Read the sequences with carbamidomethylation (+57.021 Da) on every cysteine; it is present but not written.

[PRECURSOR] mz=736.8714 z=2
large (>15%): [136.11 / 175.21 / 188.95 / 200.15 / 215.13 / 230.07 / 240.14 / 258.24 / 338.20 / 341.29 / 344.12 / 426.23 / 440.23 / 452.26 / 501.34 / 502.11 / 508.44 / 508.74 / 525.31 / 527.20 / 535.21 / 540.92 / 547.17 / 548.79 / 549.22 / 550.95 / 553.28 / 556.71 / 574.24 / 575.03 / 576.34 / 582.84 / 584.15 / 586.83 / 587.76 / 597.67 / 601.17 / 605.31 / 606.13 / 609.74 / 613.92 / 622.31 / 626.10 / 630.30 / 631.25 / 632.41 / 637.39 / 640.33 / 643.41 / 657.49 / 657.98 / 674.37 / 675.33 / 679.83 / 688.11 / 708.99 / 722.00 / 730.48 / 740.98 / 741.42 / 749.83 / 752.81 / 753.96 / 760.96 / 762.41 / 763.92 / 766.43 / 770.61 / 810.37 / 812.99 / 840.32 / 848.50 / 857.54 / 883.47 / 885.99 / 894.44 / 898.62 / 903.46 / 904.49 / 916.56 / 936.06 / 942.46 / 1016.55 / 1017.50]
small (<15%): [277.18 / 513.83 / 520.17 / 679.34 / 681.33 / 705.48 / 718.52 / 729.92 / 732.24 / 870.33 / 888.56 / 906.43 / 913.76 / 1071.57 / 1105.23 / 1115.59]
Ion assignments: {"b2": 230.07, "b3": 344.12, "b4-NH3": 440.23, "y7^2": 452.26, "y8^2": 508.74, "b5-NH3": 553.28, "y10^2": 622.31, "y5": 675.33, "y11^2": 679.83, "b8-H2O": 894.44, "y7": 903.46, "y7 isotope": 904.49, "y8": 1016.55, "y8 isotope": 1017.50}
Leading candidate: NDNLILDNEERK
Match confidence: 99%
Elemental formula: C60H101N19O24 | Calculated monoisotopic mass: 1471.7267 Da | Explained intensity: 22% | Protein match: Cna B-type (Tery_3498, Q10YT6)

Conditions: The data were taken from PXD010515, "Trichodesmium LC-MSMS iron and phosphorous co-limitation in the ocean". Material from Trichodesmium erythraeum IMS101 was analysed. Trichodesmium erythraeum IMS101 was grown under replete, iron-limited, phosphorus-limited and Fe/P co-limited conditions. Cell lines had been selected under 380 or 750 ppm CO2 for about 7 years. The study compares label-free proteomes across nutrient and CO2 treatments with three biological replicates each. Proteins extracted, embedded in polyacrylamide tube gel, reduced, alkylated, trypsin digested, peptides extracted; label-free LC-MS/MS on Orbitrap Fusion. The protease here was trypsin. Instrument: Orbitrap Fusion. Expect fragment mass errors of up to 0.5 m/z.